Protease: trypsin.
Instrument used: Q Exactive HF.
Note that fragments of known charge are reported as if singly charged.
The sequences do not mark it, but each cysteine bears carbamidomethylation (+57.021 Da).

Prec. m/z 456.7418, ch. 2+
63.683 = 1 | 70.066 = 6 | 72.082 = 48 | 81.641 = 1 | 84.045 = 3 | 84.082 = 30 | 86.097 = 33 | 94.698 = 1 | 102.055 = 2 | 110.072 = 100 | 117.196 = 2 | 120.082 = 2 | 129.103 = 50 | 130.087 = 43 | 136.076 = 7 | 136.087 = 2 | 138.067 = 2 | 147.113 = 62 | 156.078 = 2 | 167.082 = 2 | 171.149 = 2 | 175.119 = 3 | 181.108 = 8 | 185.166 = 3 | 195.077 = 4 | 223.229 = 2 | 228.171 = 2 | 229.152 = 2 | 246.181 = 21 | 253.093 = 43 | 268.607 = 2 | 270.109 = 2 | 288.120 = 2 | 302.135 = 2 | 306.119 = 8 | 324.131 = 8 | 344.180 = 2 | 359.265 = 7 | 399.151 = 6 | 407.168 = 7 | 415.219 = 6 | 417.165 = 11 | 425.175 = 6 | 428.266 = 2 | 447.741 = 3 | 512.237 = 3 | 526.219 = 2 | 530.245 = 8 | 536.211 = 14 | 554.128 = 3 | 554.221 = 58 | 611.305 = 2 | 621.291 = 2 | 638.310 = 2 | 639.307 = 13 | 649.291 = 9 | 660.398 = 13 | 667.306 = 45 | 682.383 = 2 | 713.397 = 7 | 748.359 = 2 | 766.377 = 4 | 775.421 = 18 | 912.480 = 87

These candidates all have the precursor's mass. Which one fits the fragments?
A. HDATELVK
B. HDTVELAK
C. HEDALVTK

It is A, HDATELVK. The b and y ions that match come to 11 for A, 5 for B and 3 for C.

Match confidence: confident
Ion assignments:
mz,ion
147.11,y1
246.18,y2
359.27,y3
660.40,y6
775.42,y7
253.09,b2
324.13,b3
425.18,b4
554.22,b5
667.31,b6
766.38,b7
129.10,y1-H2O
130.09,y1-NH3
228.17,y2-H2O
229.15,y2-NH3
306.12,b3-H2O
407.17,b4-H2O
536.21,b5-H2O
268.61,b5-H2O(2+)
649.29,b6-H2O
748.36,b7-H2O
639.31,a6
447.74,precursor-H2O(2+)
912.48,precursor
270.11,DAT-H2O internal
288.12,DAT internal
302.14,ATE internal
344.18,TEL internal
415.22,ATEL internal
417.17,DATE internal
72.08,imm V
84.05,imm E-H2O
84.08,imm K-NH3
86.10,imm L/I
102.06,imm E
110.07,imm H